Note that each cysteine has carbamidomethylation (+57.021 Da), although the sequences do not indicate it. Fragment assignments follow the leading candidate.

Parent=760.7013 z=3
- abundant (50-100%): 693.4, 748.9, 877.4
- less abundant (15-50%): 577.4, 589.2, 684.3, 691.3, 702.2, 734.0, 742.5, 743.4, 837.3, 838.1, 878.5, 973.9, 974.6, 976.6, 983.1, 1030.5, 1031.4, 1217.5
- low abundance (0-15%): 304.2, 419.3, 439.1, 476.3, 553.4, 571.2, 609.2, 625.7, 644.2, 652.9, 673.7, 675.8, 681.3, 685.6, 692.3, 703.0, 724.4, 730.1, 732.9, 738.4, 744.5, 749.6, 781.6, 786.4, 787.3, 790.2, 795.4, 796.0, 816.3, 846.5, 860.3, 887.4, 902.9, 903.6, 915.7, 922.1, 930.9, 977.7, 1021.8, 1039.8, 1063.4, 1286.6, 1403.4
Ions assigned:
877.4: y7+
693.4: b14-H2O++
691.3: y6+
702.2: b14++ or b7+
684.3: b7-H2O+
983.1: y18++
973.9: y18-H2O++
1030.5: y19-H2O++
577.4: y5+
878.5: y7+ isotope
1217.5: b12+
589.2: b6+
976.6: y8+
790.2: y14++
846.5: y15++
860.3: y7-NH3+
1039.8: y19++
795.4: b15++
902.9: b17++
1286.6: b13-H2O+
476.3: y4+
304.2: y2+
609.2: b12++
625.7: y10++
419.3: y3+
652.9: b13++
732.9: y13++
1063.4: y9+
977.7: y8+ isotope
786.4: b15-H2O++
692.3: y6+ isotope
816.3: b8+
439.1: y7++
571.2: b6-H2O+
Peptide call: TTISSVINSAGWSVWNTGDER
ID confidence: 0.99
PTMs: none
Formula: C98H150N28O35
Calculated monoisotopic mass: 2279.0818 Da
Mass error: +0.1 ppm
Cleavages seen: 14 of 20
Neutral mass: 2279.082 Da
Order taken from the database: S4-V6, S9-G11, E20-R21

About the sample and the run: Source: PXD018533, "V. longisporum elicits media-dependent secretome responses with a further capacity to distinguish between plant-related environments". The sample was prepared from Verticillium longisporum. Supernatant proteins precipitated with TCA/acetone, separated by 12% SDS-PAGE, lanes cut into ten slices, in-gel trypsin digestion; C18 PepMap nano-LC with LTQ Velos Pro MS/MS; Proteome Discoverer Sequest/Mascot search, spectral counting. Recorded for this sample: strain: Vl43; material: culture supernatant (exoproteome); medium: simulated xylem medium; time: 4 days in test medium after 4 days pre-culture. The peptides come from proteins digested with trypsin. The mass spectrometer used was LTQ Orbitrap Velos, with CID as the fragmentation method. Expect fragment mass errors of up to 0.5 m/z.